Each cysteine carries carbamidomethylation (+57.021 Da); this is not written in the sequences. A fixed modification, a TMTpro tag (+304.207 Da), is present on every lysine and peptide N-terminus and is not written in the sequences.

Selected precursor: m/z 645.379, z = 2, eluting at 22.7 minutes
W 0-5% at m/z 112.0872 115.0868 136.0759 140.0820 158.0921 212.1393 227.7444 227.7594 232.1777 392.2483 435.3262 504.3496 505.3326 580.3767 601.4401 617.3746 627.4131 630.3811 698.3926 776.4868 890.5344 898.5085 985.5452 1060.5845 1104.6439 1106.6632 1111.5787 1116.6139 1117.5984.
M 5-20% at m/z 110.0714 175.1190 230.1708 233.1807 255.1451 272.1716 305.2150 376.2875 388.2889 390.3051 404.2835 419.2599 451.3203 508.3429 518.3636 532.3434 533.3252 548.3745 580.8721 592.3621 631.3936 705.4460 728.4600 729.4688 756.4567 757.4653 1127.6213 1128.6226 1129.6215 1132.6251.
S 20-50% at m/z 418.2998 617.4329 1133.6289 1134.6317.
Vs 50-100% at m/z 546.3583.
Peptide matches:
1. SSILAGGQPR - 0.90
PTMs: only the fixed ones
Chemical formula: C49[13C]7H97N15[15N]2O17
Theoretical neutral mass: 1288.7424 Da
Intensity explained: 13%
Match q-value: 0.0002
Order not fixed by the main ion series: S2-I3
Identified fragments:
mz,ion
112.0872,imm. R-NH3
158.0921,y1-NH3
175.1190,y1
255.1451,y2-NH3
272.1716,y2
305.2150,whole tag
392.2483,b1
592.3621,b3
698.3926,y7
705.4460,b4
776.4868,b5
890.5344,b7
898.5085,y9

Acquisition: Organism of origin: Homo sapiens. Sample details: material: cells. Enzyme used for proteolysis: trypsin. The method of fragmentation was HCD.